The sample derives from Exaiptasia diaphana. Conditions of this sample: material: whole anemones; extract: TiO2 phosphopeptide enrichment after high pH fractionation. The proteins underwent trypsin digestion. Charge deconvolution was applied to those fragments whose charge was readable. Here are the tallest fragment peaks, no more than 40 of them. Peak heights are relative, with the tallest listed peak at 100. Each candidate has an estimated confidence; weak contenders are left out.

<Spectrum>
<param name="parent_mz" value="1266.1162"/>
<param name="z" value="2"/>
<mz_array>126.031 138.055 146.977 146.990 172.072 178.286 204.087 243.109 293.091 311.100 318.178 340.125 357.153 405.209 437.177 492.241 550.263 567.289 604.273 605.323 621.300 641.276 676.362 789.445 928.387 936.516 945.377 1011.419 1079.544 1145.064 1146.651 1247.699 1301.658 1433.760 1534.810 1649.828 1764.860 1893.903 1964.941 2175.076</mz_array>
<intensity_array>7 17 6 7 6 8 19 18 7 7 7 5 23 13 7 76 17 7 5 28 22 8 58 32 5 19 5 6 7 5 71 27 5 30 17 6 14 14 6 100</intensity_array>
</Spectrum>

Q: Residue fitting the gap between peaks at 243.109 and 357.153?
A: The gap comes to 114.044. The residue that fits is asparagine (N), residue mass 114.043.

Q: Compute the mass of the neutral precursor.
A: 2530.218 Da = 2 × (m/z − 1.00728).

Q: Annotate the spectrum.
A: 318.18 [y3] | 405.21 [y4] | 492.24 [y5] | 605.32 [y6] | 676.36 [y7] | 789.45 [y8] | 936.52 [y9] | 1146.65 [y11] | 1247.70 [y12] | 1433.76 [y14] | 1534.81 [y15] | 1649.83 [y16] | 1764.86 [y17] | 1893.90 [y18] | 1964.94 [y19] | 2175.08 [y21] | 1145.06 [y22(2+)] | 172.07 [b2] | 243.11 [b3] | 357.15 [b4] | 567.29 [b6] | 340.13 [b4-17] | 437.18 [b5-17] | 550.26 [b6-17] | 621.30 [b7-17] | 641.28 [internal PLAEDD]

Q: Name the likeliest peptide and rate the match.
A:
  NGANPLAEDDTGETPLFIAISSGNK: 99%